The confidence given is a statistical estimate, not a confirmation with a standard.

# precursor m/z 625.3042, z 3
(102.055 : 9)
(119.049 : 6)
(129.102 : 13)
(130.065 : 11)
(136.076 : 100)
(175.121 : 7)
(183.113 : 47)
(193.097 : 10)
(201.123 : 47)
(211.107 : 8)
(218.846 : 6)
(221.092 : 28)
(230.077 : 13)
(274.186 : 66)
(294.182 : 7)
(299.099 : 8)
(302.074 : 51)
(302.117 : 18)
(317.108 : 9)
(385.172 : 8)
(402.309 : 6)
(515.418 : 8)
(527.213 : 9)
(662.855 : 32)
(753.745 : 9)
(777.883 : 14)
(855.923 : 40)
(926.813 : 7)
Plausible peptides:
1) YGVDDIREFYLNDVR (confidence 0.90)
Calculated mass: 1872.9006 Da
Matched intensity: 53%
Bond coverage: 6 of 14
Measured neutral mass: 1872.891 Da
Order not shown by the fragments: I6-D13
Assigned peaks:
175.121 y1
274.186 y2
662.855 y10 2+
777.883 y12 2+
855.923 y14 2+
221.092 b2
193.097 a2
230.077 internal-ND
102.055 imm(E)
136.076 imm(Y)

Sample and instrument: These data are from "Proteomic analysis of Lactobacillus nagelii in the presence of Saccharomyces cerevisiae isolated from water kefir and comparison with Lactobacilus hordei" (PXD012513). Experimental condition: organism: Liquorilactobacillus hordei; strain: TMW 1.1822; material: whole culture cells; treatment: none (single culture); time: 10 hour; medium: water kefir medium. Proteolysis was carried out with trypsin. The spectra come from Q Exactive HF, and fragmentation was by HCD.